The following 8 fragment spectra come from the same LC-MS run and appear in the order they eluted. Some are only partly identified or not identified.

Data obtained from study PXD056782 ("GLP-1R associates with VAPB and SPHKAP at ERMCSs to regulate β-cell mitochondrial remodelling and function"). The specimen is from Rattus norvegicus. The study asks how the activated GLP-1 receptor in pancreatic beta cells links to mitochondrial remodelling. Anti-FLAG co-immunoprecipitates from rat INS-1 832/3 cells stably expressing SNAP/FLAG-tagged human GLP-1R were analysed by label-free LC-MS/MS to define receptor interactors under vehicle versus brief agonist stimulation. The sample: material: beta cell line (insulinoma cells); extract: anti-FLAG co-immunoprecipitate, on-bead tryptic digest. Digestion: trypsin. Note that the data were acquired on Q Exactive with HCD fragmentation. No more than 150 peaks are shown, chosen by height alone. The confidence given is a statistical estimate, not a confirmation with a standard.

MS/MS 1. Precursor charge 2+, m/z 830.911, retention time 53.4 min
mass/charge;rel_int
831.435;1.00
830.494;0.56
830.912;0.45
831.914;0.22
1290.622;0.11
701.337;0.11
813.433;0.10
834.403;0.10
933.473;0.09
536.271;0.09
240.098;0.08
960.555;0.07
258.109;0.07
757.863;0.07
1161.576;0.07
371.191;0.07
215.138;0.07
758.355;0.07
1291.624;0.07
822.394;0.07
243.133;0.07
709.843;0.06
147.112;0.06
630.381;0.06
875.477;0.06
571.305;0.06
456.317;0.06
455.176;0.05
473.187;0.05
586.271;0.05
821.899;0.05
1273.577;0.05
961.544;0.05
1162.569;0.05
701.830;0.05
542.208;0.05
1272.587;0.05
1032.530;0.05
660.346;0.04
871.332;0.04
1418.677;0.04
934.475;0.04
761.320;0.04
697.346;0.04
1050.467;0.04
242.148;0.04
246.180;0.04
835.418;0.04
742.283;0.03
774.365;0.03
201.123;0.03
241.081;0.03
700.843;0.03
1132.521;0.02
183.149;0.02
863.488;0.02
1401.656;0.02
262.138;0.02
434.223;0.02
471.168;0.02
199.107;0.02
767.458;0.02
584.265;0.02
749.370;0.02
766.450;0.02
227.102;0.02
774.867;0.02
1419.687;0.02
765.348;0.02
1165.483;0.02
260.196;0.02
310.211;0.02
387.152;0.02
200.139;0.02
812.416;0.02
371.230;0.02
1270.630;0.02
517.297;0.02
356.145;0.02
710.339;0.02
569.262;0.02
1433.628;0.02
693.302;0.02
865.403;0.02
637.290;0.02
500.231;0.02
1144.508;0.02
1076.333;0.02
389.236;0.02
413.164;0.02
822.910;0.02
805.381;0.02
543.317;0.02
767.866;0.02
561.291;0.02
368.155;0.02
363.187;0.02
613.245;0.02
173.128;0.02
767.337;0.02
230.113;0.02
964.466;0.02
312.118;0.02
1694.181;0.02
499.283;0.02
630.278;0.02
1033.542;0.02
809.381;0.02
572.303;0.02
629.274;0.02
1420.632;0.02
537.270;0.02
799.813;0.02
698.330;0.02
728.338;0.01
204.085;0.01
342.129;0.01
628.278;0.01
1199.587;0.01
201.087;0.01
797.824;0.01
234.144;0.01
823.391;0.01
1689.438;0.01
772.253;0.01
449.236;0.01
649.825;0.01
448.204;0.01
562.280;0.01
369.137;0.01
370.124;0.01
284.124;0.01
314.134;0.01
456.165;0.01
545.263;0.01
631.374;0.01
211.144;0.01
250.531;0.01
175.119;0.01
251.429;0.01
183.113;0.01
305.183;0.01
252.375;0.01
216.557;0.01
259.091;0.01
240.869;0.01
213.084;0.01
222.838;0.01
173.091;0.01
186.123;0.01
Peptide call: not identified

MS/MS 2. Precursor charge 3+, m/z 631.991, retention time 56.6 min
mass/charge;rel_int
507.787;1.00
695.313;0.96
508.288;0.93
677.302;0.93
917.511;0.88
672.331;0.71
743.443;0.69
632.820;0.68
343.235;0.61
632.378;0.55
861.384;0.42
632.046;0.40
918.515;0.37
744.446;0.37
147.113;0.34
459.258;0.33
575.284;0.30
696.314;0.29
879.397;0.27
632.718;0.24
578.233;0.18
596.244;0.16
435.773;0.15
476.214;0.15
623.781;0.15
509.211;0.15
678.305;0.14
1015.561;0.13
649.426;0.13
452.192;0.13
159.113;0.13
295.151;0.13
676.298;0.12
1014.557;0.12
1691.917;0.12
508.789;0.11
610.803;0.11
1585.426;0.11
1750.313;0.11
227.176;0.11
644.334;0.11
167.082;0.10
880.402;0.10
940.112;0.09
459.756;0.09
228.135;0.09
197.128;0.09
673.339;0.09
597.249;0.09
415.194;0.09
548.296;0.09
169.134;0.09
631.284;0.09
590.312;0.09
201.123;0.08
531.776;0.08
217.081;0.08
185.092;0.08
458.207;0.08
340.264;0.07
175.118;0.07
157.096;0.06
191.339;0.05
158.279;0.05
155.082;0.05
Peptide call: AGGHEGSVPSPPGYSAVPVK with an M+1 precursor [0.90]
Species: Rattus norvegicus; Order not fixed by the main ion series: A1-E5, P9-S10, P12-V17, P18-V19
Fragment ions:
507.79: y10²⁺
695.31: b8
508.29: y10²⁺ M+1
677.30: b8-H2O
917.51: y9
343.24: y3
861.38: b10-H2O
918.52: y9 M+1
147.11: y1
459.26: y9²⁺
575.28: int(PGYSAV)
696.31: b8 M+1
879.40: b10
578.23: b7-H2O
596.24: b7
476.21: int(PGYSA)
509.21: b6
678.31: b8-H2O M+1
1015.56: y10 M+1
452.19: b5
1014.56: y10
508.79: y10²⁺ M+2
167.08: int(PS-H2O)
880.40: b10 M+1
459.76: y9²⁺ M+1
197.13: int(VP)
597.25: b7 M+1
169.13: int(VP-CO)
185.09: int(PS)
157.10: int(PS-CO)
155.08: int(PG)

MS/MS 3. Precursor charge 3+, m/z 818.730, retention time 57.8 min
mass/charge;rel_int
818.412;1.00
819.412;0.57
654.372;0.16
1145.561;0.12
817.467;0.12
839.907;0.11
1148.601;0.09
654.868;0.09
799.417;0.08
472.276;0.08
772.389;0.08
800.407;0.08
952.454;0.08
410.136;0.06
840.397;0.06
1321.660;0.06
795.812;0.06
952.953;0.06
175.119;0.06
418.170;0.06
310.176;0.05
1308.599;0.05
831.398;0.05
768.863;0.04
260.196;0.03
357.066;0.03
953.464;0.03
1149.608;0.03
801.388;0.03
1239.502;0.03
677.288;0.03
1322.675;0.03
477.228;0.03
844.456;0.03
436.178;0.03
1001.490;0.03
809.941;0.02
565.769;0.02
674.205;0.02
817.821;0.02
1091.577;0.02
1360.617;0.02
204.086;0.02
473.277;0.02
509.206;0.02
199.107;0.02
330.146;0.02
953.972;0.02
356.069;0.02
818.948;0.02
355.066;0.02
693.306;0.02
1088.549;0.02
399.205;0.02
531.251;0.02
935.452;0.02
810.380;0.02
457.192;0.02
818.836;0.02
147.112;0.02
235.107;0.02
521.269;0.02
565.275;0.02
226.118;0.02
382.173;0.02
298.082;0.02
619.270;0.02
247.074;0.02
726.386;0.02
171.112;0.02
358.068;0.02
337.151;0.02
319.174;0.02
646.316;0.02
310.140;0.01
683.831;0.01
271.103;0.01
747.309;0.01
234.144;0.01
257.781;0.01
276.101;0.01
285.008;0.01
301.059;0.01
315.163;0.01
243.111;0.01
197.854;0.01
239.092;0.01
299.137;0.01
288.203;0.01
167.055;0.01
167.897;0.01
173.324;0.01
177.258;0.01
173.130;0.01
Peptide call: FSNSIPQPHSGNSAAGTPTEPDLK with an M+2 precursor [0.90]
Species: Rattus norvegicus; Order not fixed by the main ion series: F1-S2, N3-S4, P8-T17, P18-E20, P21-D22
Fragment ions:
839.91: y17²⁺
799.42: y7
472.28: y4
952.45: y19²⁺
952.95: y19²⁺ M+1
418.17: b4-H2O
831.40: y17-NH3²⁺
260.20: y2
436.18: b4
473.28: y4 M+1
531.25: b5-H2O
147.11: y1
235.11: b2
646.32: b6
315.16: int(NSI)

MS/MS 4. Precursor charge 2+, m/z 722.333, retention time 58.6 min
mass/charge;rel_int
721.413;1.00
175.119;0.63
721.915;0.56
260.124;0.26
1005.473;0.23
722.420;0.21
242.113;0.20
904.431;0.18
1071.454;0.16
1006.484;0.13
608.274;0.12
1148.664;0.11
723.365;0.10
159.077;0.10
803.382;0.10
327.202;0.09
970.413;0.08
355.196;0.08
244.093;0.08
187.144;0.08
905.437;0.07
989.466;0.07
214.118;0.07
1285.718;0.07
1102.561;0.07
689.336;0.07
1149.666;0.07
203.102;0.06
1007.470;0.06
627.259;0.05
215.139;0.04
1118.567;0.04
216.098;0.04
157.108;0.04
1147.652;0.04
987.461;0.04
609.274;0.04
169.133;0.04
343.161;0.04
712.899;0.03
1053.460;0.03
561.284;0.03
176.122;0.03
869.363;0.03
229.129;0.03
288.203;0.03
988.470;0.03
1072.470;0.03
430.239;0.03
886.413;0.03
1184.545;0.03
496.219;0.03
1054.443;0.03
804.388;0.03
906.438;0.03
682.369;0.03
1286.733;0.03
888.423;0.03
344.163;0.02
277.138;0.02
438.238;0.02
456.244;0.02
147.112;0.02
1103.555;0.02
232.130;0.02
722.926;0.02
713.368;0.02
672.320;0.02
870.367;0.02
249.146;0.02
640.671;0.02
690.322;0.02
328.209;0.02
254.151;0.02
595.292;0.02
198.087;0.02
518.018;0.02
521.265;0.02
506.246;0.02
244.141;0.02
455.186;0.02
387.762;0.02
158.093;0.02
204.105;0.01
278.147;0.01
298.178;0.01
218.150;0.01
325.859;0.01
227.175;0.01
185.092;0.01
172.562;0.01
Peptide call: TGTLTTNQMSVC(diox)R [0.85]
Order not fixed by the main ion series: T1-G2, N7-Q8, S10-C12
Fragment ions:
175.12: y1
260.12: b3
242.11: b3-H2O
1071.45: y9
159.08: b2
970.41: y8
355.20: b4-H2O
187.14: int(TL-CO)
203.10: int(TT)
627.26: y5
215.14: int(TL)
216.10: int(TN)
157.11: y1-H2O
176.12: y1 M+1
869.36: y7
1184.55: y10
496.22: y4
456.24: b5-H2O
232.13: a3
672.32: b7-NH3
870.37: y7 M+1
198.09: int(TN-H2O)
158.09: y1-NH3
204.11: int(TT) M+1
185.09: int(TT-H2O)

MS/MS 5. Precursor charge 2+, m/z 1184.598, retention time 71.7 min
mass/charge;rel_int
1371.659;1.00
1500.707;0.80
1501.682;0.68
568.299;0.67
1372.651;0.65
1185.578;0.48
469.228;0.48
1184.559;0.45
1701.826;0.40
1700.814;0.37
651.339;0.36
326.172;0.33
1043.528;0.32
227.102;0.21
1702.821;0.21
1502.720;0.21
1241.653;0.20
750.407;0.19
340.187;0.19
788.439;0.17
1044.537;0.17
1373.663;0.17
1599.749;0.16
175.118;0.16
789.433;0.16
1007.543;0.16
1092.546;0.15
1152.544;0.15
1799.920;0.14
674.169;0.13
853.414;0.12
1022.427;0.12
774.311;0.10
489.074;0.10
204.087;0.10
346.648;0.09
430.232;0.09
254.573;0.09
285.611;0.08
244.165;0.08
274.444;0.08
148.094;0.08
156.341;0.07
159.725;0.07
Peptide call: VPEIEVTVEGPNNNSPQTSTVR with an M+1 precursor [0.90]
Species: Rattus norvegicus; Order not fixed by the main ion series: V1-E3, I4-E5, G10-S15, P16-V21
Fragment ions:
1371.66: y13
1500.71: y14
568.30: b5
1372.65: y13 M+1
469.23: int(PEIE)
1701.83: y16 M+1
1700.81: y16
326.17: b3
227.10: int(PE)
1702.82: y16 M+2
750.41: b7-H2O
340.19: int(PEI)
788.44: y7
1373.66: y13 M+2
1599.75: y15
175.12: y1
1799.92: y17

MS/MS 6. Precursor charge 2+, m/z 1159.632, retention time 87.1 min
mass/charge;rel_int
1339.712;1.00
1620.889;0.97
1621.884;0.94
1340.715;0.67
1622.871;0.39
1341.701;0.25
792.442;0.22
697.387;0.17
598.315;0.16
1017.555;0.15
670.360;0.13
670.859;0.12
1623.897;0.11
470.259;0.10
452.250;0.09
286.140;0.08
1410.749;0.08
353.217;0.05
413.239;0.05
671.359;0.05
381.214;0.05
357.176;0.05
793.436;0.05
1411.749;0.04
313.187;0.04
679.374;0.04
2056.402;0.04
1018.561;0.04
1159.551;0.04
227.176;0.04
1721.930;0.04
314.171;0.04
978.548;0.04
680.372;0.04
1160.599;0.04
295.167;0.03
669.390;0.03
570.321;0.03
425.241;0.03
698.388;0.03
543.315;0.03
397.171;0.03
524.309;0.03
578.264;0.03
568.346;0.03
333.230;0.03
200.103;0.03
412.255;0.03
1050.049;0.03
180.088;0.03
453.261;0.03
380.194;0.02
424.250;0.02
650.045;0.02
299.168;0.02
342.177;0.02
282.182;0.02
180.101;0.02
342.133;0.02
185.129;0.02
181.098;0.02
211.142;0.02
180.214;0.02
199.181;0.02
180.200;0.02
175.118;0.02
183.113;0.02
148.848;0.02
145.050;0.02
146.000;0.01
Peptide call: EGVLAQVPLAPPQPGAPPSPAPAR with an M+1 precursor [0.90]
Order not fixed by the main ion series: E1-V3, L4-A5, P8-L9, P11-Q13, P14-A16, P17-A23
Fragment ions:
1339.71: y14
1620.89: y17
1621.88: y17 M+1
1340.72: y14 M+1
792.44: y8
697.39: b7
598.32: b6
1017.56: y11
670.36: y14²⁺
670.86: y14²⁺ M+1
470.26: b5
452.25: b5-H2O
286.14: b3
1410.75: y15
671.36: y14²⁺ M+2
381.21: b4-H2O
1411.75: y15 M+1
313.19: int(LAQ)
679.37: b7-H2O
1018.56: y11 M+1
978.55: b10
680.37: b7-H2O M+1
669.39: a7
570.32: a6
698.39: b7 M+1
200.10: int(AQ)
412.26: int(VLAQ)
380.19: int(PQPG)
282.18: int(PLA)
185.13: int(LA)
211.14: int(PL)
175.12: y1

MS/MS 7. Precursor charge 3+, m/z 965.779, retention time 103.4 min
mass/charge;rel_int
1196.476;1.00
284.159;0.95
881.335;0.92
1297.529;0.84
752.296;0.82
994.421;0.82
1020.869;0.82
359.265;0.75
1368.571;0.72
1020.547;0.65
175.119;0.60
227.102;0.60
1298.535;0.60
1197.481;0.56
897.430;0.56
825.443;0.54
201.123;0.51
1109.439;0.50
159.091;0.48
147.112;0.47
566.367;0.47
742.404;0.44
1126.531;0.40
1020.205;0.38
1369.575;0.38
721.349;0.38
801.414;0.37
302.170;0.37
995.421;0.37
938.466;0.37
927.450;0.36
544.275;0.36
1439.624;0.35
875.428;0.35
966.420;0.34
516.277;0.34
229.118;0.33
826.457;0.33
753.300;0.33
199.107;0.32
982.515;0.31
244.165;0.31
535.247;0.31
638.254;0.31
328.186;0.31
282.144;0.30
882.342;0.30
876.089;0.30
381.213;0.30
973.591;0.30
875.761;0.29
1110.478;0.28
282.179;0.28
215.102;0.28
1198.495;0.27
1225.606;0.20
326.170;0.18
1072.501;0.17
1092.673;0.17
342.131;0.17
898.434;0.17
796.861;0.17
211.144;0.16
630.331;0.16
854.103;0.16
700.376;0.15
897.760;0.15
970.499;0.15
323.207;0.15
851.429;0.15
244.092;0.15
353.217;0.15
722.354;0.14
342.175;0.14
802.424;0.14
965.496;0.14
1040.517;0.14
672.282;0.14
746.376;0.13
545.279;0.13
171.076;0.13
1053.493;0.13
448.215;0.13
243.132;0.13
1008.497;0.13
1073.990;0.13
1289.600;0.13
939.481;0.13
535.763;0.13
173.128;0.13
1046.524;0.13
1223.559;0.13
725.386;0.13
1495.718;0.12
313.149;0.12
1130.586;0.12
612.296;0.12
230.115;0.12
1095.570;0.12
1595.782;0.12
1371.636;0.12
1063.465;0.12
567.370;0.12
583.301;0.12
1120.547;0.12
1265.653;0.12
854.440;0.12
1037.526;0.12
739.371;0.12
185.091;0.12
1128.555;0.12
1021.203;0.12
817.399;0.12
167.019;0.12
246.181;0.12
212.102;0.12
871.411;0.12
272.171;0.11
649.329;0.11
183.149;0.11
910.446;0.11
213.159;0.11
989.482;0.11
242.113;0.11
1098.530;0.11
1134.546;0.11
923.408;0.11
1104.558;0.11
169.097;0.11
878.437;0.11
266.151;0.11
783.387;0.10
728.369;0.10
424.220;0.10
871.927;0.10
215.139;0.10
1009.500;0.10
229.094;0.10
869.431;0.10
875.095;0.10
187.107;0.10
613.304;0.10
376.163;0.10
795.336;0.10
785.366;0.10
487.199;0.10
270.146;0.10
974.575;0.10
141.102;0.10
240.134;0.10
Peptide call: STLVNNIIDLEEN(deam)AATSDLENCSGTDR [0.75]; or STLVNNIIDLEENAATSDLENCSGTDR with an M+1 precursor [0.15]
Species: Rattus norvegicus
Fragment ions (best match):
1196.48: y11
284.16: b3-H2O
881.34: y8
1297.53: y12
752.30: y7
994.42: y9
1368.57: y13
175.12: y1
1298.54: y12 M+1
1197.48: y11 M+1
1109.44: y10
742.40: b7
1369.58: y13 M+1
302.17: b3
995.42: y9 M+1
1439.62: y14
753.30: y7 M+1
535.25: y5
638.25: y6
882.34: y8 M+1
1198.50: y11 M+2
970.50: b9
342.18: int(NNI)
171.08: b2-H2O
448.22: y4
725.39: b7-NH3
612.30: b6-NH3
613.30: b6-NH3 M+1
487.20: int(DLEE)

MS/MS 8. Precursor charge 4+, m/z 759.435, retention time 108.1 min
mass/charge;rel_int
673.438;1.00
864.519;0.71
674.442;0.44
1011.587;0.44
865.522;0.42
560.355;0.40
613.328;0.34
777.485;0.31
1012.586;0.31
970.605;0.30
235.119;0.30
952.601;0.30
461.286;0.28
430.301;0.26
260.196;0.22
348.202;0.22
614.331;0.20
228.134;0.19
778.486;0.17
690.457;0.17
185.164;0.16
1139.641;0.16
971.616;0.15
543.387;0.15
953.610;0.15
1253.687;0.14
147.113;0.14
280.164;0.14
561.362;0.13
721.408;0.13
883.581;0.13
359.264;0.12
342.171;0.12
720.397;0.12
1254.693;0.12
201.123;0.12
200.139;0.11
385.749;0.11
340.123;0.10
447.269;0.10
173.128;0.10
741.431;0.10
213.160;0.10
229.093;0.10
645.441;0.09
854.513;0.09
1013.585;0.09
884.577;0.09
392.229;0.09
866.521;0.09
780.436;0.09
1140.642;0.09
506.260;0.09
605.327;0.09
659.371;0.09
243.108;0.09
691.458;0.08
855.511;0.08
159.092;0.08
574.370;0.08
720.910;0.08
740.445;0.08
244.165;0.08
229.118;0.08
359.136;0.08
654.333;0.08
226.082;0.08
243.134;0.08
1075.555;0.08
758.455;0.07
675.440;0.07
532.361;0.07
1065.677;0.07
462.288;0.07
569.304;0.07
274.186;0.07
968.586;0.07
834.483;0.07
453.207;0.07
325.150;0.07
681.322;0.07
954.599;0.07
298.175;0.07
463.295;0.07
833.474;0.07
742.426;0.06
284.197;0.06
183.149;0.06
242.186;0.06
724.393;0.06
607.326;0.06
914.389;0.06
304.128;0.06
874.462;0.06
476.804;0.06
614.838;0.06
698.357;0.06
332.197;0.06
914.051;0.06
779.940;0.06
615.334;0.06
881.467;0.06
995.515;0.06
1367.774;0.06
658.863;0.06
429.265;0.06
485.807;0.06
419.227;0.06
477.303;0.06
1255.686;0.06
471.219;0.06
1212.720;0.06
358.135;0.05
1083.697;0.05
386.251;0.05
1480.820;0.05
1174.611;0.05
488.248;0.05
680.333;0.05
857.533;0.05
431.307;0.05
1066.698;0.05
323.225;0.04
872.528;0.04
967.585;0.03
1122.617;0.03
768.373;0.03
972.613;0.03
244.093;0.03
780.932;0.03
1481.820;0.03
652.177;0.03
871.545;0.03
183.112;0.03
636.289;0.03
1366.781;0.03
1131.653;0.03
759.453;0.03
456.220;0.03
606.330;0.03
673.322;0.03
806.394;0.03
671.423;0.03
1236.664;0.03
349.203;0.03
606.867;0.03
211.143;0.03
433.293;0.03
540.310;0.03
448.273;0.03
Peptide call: VLPHLIPLSIENNLNLNQFSSFIAVIK with an M+1 precursor [0.98]
Species: Rattus norvegicus; Order not fixed by the main ion series: V1-L2, P3-H4
Fragment ions:
673.44: b6
864.52: y8
674.44: b6 M+1
1011.59: y9
865.52: y8 M+1
560.36: b5
777.49: y7
1012.59: y9 M+1
970.61: b9
235.12: int(PH)
952.60: b9-H2O
461.29: int(LPHL)
430.30: y4
260.20: y2
348.20: int(LPH)
228.13: int(NL)
778.49: y7 M+1
690.46: y6
185.16: a2
1139.64: y10
971.62: b9 M+1
543.39: y5
953.61: b9-H2O M+1
1253.69: y11
147.11: y1
280.16: int(PLS-H2O)
561.36: b5 M+1
721.41: b13²⁺ M+1
883.58: b8
359.26: y3
1254.69: y11 M+1
201.12: int(LS)
200.14: int(NL-CO)
385.75: b7²⁺
340.12: int(ENN-H2O)
447.27: b4
173.13: int(LS-CO)
213.16: b2
229.09: int(NN)
645.44: a6
1013.59: y9 M+2
884.58: b8 M+1
866.52: y8 M+2
1140.64: y10 M+1
243.11: int(NQ)
691.46: y6 M+1
720.91: b13²⁺
226.08: int(EN-H2O)
243.13: int(IE)
675.44: b6 M+2
532.36: a5
1065.68: b10-H2O
462.29: int(LPHL) M+1
834.48: b15²⁺
298.18: int(PLS)
284.20: int(IAV)
183.15: int(LP-CO)
242.19: y2-H2O
476.80: b9-H2O²⁺
332.20: int(FIA)
1367.77: y12 M+1
429.27: b4-H2O
485.81: b9²⁺
419.23: int(SFIA)
477.30: b9-H2O²⁺ M+1
1255.69: y11 M+2
471.22: int(IENN)
1212.72: b11
358.14: int(ENN)
1083.70: b10
386.25: b7²⁺ M+1
1480.82: y13
431.31: y4 M+1
1122.62: y10-NH3
972.61: b9 M+2
244.09: int(EN)
1481.82: y13 M+1
183.11: int(LS-H2O)
1366.78: y12
456.22: int(NNLN)
671.42: int(PHLIPL)
1236.66: y11-NH3
349.20: int(LPH) M+1
606.87: b11²⁺
211.14: int(LP)
448.27: b4 M+1